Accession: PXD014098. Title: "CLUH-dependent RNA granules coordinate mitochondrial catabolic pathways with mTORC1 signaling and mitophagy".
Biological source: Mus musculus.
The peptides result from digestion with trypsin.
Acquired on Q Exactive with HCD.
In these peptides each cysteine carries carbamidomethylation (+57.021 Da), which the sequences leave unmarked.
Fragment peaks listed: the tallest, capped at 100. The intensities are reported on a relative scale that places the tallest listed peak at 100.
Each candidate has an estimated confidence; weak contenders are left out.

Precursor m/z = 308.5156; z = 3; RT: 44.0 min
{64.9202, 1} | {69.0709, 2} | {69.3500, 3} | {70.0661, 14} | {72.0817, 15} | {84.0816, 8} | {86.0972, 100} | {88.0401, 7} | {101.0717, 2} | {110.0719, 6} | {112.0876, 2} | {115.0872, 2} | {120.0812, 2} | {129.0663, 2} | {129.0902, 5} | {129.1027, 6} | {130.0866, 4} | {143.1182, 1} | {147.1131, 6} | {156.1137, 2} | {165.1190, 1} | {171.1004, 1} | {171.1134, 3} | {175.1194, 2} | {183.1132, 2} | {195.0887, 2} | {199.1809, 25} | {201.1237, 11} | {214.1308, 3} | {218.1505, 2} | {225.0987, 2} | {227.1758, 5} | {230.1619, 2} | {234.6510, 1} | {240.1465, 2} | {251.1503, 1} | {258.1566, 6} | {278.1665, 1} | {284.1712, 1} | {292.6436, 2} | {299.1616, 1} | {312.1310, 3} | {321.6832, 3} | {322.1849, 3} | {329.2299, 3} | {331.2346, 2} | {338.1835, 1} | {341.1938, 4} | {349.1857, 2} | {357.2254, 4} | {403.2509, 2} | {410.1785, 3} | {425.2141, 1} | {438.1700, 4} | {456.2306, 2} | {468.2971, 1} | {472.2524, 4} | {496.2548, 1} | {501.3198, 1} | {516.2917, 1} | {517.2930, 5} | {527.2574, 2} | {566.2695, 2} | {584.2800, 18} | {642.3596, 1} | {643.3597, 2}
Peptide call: LLIGADGHK (very high)
Formula: C41H70N12O12
Mass error: +1.5 ppm
Intensity explained: 61%
Bonds covered: 6 of 8
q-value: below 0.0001
Source protein: Ubiquinone biosynthesis monooxygenase COQ6, mitochondrial (Coq6, Q8R1S0)
Position in protein: 211-219
Species: Mus musculus
Measured neutral mass: 922.525 Da
Marked peaks:
* 86.0972 = immonium L/I
* 199.1809 = a2
* 584.2800 = y6
* 84.0816 = immonium K-NH3
* 88.0401 = immonium D
* 110.0719 = immonium H
* 129.1027 = y1-H2O
* 147.1131 = y1
* 227.1758 = b2
* 341.1938 = y3
* 130.0866 = y1-NH3
* 171.1134 = int(IG)
* 566.2695 = y6-H2O
* 527.2574 = y5
* 349.1857 = y7++
* 292.6436 = y6++
* 101.0717 = int(GA-CO)
* 195.0887 = int(GH)
* 129.0663 = int(GA)
* 284.1712 = y2
* 171.1004 = y3++
* 143.1182 = int(IG-CO)